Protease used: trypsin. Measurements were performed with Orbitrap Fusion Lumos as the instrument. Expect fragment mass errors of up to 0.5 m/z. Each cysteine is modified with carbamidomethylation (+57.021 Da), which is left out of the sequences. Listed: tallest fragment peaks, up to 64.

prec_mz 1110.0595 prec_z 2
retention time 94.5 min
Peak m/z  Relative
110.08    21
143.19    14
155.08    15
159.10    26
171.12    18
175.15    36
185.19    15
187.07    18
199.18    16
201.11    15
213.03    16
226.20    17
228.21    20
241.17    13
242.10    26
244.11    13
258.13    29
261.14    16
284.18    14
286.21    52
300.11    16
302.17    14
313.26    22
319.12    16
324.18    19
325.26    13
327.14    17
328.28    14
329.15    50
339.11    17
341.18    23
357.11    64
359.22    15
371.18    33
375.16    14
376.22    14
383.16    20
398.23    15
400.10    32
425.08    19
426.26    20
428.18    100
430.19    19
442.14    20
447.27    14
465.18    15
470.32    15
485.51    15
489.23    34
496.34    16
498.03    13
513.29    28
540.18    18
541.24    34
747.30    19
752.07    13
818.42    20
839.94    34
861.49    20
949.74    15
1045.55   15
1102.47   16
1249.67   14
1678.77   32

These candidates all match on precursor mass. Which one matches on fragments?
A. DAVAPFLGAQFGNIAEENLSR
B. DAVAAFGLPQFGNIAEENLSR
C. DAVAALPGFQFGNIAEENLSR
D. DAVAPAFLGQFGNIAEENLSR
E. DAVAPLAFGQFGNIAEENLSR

C, which is DAVAALPGFQFGNIAEENLSR. A count of matched b and y ions gives 11 for A, 12 for B, 15 for C, 11 for D and 11 for E.

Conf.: near certain, 99%
Assignments: y1 at 175.15 | y3 at 375.16 | y4 at 489.23 | y6 at 747.30 | y7 at 818.42 | y9 at 1045.55 | y10 at 1102.47 | y11 at 1249.67 | y15 at 1678.77 | y15^2 at 839.94 | b2 at 187.07 | b3 at 286.21 | b4 at 357.11 | b5 at 428.18 | b6 at 541.24 | y2-H2O at 244.11 | b4-H2O at 339.11 | a2 at 159.10 | a3 at 258.13 | a4 at 329.15 | a5 at 400.10 | a6 at 513.29